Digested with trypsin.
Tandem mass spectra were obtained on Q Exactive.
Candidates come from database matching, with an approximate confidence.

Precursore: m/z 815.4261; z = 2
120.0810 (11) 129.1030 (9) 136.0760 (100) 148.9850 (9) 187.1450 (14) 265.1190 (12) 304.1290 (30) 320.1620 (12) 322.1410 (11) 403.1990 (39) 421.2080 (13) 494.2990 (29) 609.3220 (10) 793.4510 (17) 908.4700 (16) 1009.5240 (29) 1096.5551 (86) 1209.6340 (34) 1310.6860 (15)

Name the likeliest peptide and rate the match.
VGYTISTDALDALYK (firm)

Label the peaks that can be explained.
y4 (494.2990), y5 (609.3220), y7 (793.4510), y8 (908.4700), y9 (1009.5240), y10 (1096.5551), y11 (1209.6340), y12 (1310.6860), b3 (320.1620), b4 (421.2080), b4-H2O (403.1990), a2 (129.1030), internal YT (265.1190), internal GYT-H2O (304.1290), internal GYT (322.1410), immonium Y (136.0760)

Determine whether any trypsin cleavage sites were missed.
Zero.

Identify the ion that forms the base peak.
The signal at m/z 136.0760 is annotated immonium Y: the immonium ion of tyrosine.

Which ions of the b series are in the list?
b3 and b4.